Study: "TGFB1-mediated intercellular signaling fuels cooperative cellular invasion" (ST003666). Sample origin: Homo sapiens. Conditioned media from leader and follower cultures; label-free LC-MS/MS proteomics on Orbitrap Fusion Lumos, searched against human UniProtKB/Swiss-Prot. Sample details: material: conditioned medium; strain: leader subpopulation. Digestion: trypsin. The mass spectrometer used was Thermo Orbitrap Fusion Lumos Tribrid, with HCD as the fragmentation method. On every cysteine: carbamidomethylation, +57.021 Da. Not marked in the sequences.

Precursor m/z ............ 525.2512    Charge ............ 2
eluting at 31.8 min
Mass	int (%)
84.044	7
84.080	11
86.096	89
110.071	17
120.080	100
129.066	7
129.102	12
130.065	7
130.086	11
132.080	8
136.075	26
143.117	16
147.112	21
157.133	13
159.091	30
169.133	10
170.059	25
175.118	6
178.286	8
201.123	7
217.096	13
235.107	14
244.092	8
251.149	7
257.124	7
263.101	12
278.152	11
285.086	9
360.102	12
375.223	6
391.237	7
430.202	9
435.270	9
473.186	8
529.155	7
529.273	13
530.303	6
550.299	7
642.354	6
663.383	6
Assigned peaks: 147.112 (y1 +K), 278.152 (y2 +M), 391.237 (y3 +L), 129.102 (y1-H2O), 130.086 (y1-NH3), 360.102 (internal-DED), 473.186 (internal-DEDL), 84.044 (imm. E-H2O), 84.080 (imm. K-NH3), 86.096 (imm. L/I), 159.091 (imm. W)
Candidates, best first:
1. WDEDLLMK	low
Measured neutral mass: 1048.488 Da